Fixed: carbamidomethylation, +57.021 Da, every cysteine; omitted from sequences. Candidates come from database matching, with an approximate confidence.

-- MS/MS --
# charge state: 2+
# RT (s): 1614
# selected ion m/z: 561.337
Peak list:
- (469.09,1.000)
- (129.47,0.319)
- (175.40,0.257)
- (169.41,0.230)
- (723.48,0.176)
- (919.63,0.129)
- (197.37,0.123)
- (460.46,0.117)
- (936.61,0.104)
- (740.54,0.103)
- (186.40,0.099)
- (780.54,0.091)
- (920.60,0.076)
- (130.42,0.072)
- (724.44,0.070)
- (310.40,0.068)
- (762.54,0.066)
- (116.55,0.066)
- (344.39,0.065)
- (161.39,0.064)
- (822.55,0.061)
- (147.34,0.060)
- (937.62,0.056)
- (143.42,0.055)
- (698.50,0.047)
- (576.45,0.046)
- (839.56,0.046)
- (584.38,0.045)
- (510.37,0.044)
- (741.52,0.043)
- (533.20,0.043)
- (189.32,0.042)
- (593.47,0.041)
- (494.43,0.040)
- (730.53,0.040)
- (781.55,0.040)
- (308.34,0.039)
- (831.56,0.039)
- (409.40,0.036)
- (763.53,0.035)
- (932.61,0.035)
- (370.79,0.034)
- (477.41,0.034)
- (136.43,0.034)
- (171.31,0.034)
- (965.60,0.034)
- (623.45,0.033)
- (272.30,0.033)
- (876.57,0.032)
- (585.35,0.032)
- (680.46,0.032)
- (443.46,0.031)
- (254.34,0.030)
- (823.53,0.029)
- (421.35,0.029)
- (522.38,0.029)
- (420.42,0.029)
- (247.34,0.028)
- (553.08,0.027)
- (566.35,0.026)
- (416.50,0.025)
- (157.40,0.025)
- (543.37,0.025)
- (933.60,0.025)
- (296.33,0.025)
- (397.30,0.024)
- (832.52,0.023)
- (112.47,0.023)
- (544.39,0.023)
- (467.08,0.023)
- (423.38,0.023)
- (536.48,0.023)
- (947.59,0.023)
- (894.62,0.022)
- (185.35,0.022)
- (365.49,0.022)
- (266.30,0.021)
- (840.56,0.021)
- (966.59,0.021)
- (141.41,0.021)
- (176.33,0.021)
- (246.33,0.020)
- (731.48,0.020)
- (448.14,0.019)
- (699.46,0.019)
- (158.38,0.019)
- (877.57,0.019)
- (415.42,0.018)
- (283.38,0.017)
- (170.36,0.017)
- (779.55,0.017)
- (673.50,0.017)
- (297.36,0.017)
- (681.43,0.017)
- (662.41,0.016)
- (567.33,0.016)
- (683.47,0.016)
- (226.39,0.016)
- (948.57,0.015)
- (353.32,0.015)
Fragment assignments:
175.40  y1
494.43  y3
593.47  y4
740.54  y5
839.56  y6
936.61  y7
469.09  y7^2
186.40  b2
947.59  b8
477.41  y3-17
576.45  y4-17
723.48  y5-17
169.41  b2-17
266.30  b3-17
919.63  y7-17 or a8
724.44  y5-17 M+1
741.52  y5 M+1
840.56  y6 M+1
937.62  y7 M+1
948.57  b8 M+1
Plausible peptides:
#1 GKPVFVYRR [99%]
PTMs: none
Molecular formula: C53H84N16O11
Monoisotopic mass: 1120.6505 Da
Intensity explained: 45%
Bond coverage: 6 of 8
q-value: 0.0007
Organism: Trypanosoma brucei
Precursor neutral mass: 1120.659 Da
Residues whose order the peaks leave open: G1-K2, Y7-R8

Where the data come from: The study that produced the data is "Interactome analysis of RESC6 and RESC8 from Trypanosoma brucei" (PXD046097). Organism: Trypanosoma brucei. Proteins were proteolysed with trypsin. The measurements used Orbitrap Fusion Lumos as the mass spectrometer and HCD for fragmentation. Low-resolution MS/MS; allow 0.5 m/z on fragment masses.